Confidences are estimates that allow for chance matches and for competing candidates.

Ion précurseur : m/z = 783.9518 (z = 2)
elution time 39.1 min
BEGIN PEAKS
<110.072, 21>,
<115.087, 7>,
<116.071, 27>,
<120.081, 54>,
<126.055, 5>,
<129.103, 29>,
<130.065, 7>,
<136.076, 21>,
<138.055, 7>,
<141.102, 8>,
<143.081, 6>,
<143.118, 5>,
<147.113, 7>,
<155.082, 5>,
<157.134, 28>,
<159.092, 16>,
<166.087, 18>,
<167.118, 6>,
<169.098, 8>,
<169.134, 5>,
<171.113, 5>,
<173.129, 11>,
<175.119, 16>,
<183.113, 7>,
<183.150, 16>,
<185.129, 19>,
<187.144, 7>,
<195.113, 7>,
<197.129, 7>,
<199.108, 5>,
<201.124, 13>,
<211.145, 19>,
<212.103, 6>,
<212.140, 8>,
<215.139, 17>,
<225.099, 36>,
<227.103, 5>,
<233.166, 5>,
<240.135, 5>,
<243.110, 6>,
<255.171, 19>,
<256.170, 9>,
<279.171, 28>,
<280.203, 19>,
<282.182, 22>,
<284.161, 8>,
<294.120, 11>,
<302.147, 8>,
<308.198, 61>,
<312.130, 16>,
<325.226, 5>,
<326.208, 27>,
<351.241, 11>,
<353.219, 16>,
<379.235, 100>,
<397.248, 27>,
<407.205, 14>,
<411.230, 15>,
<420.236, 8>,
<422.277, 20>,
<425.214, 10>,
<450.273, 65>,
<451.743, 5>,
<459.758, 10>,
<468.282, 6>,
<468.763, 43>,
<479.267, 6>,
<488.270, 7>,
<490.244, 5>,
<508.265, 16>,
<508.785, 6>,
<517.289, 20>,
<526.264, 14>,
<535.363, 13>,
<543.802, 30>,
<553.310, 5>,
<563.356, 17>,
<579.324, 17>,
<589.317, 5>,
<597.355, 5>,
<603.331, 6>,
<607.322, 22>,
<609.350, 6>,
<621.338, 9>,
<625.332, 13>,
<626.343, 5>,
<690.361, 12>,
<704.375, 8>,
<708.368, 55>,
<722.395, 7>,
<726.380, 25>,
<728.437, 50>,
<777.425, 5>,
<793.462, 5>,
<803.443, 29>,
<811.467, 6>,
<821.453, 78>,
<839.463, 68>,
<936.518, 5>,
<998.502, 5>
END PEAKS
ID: SHSITVTLPPLAALF - 0.99
Modified residues: none | Chemical formula: C74H119N17O20 | Precursor mass error: +4.7 ppm | Intensity explained: 55% | Backbone bonds with an ion: 12 of 14 | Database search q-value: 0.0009 | From protein: 1,4-alpha-glucan branching enzyme GlgB (glgB, A0A0K2GH17) | Location: 624-638 | Protein's organism: Nitrospira moscoviensis | Peptide ends: one end was not made by the enzyme | Order not fixed by the main ion series: S1-H2, L11-A12
Identified fragments: 110.072 imm. H, 120.081 imm. F, 166.087 y1, 225.099 b2, 279.171 y2, 282.182 int PLA, 294.120 b3-18, 308.198 int LPP, 312.130 b3, 353.219 int PLAA, 379.235 int PPLA, 407.205 b4-18, 411.230 b8-18^2, 420.236 b8^2, 425.214 b4, 450.273 int PPLAA, 459.758 b9-18^2, 468.763 b9^2, 517.289 b10^2, 526.264 b5, 563.356 int PPLAAL, 607.322 b6-18, 609.350 b12^2, 625.332 b6, 708.368 b7-18, 726.380 b7, 728.437 y7, 811.467 a8, 821.453 b8-18, 839.463 b8, 936.518 b9

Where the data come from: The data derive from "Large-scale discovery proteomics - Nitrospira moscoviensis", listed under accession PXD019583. In terms of species, the sample is from Nitrospira moscoviensis. Recorded for this sample: strain: M-1; genome: NZ_CP011801.1; material: cells; medium: NOB mineral salts medium with nitrite; setting: membrane bioreactor, steady state; extract: membrane protein fraction (DDM solubilised). The proteins underwent trypsin digestion. Spectra from Q Exactive.